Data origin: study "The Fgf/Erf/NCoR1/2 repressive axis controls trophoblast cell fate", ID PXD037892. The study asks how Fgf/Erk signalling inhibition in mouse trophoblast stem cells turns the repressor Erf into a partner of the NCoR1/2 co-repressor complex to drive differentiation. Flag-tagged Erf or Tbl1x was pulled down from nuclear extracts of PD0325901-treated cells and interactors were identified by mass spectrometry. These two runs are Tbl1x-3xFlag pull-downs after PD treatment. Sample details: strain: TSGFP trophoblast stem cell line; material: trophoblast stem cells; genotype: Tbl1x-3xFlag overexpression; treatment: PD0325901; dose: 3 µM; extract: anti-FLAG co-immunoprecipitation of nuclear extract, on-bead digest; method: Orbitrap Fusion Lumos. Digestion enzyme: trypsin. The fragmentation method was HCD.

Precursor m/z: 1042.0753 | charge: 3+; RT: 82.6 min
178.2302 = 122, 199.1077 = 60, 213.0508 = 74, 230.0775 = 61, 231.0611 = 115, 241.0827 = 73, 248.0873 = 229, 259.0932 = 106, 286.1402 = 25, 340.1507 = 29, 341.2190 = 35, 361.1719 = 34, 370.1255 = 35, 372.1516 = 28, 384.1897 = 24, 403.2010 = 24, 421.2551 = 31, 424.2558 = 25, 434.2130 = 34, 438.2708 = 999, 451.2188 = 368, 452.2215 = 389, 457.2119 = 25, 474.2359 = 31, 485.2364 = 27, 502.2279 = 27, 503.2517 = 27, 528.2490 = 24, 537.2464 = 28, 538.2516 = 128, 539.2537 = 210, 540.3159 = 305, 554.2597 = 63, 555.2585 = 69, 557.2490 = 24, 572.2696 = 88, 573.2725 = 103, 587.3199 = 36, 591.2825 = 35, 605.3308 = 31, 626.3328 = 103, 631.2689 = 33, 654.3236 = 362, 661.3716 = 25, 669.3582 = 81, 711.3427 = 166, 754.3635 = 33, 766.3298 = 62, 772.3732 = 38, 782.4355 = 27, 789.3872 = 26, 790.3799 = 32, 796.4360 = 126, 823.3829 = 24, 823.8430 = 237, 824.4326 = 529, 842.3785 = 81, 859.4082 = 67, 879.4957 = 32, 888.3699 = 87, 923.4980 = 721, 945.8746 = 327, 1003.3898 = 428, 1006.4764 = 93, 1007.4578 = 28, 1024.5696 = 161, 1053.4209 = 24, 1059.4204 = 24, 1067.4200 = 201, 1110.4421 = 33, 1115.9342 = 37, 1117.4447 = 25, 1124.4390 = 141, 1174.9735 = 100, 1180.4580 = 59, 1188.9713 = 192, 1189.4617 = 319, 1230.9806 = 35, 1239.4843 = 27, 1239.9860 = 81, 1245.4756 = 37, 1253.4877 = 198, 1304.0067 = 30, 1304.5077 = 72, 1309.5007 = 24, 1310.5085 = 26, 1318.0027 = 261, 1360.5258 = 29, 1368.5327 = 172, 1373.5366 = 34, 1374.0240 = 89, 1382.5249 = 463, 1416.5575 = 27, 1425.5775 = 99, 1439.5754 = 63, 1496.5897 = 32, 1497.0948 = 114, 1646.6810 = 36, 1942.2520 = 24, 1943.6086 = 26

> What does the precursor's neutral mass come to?
The expression (m/z − 1.00728) × 3 evaluates to 3123.204 Da.

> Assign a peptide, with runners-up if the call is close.
SREEEEEDEERLDEDDQNEEEEIDN
Match probability: 99%

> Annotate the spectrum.
y2-H2O at 230.0775; y2-NH3 at 231.0611; y2 at 248.0873; y3 at 361.1719; b6-NH3++ at 372.1516; b4 at 502.2279; b5 at 631.2689; b12++ at 766.3298; b13++ at 823.8430; b14++ at 888.3699; b15++ at 945.8746; b16++ at 1003.3898; b17++ at 1067.4200; b18-NH3++ at 1115.9342; b18++ at 1124.4390; b19-NH3++ at 1180.4580; b19++ at 1188.9713; b20++ at 1253.4877; b21-NH3++ at 1309.5007; b21++ at 1318.0027; b22-H2O++ at 1373.5366; b22-NH3++ at 1374.0240; b22++ at 1382.5249; b24++ at 1496.5897; b13 at 1646.6810